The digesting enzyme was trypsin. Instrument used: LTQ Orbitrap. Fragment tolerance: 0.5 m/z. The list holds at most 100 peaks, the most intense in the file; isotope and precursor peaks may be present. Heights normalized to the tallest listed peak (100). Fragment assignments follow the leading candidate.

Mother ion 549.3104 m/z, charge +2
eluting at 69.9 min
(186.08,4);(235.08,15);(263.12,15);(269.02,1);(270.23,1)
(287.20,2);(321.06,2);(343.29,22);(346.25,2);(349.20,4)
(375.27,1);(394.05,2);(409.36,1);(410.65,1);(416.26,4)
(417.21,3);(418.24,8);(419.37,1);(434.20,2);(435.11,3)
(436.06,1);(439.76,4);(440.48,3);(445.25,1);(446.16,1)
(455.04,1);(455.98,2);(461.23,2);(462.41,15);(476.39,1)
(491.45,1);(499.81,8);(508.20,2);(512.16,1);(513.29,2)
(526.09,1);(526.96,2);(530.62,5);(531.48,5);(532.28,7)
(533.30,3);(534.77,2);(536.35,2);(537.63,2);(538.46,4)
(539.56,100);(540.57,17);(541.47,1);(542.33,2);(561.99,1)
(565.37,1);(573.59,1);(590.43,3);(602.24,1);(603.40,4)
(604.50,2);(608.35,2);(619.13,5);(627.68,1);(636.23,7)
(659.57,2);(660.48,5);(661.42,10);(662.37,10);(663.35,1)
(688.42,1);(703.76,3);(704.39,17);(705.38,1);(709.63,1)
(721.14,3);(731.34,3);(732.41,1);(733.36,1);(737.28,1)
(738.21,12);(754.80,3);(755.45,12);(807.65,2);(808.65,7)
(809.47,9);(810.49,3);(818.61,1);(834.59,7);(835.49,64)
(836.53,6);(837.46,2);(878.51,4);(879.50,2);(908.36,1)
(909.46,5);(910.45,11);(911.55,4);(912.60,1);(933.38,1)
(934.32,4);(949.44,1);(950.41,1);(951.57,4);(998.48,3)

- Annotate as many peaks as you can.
  349.20 [y3] | 462.41 [y4] | 590.43 [y5] | 704.39 [y6] | 835.49 [y7] | 418.24 [y7^2] | 998.48 [y8] | 499.81 [y8^2] | 263.12 [b2] | 636.23 [b5] | 731.34 [b6-18] | 235.08 [a2 or y2-17] | 705.38 [y6 isotope] | 836.53 [y7 isotope]

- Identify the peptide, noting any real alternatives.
  VYMNQLPVK(+6), very strong, 99%

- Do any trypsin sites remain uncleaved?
  None present.

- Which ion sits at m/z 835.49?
  Peak at m/z 835.49, assigned y7: the last 7 residues (MNQLPVK), charge 1+.

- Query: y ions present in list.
  y3, y4, y5, y6, y7 and y8.

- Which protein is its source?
  Proteasome-interacting protein CIC1 (CIC1, P38779), residues 229 to 237.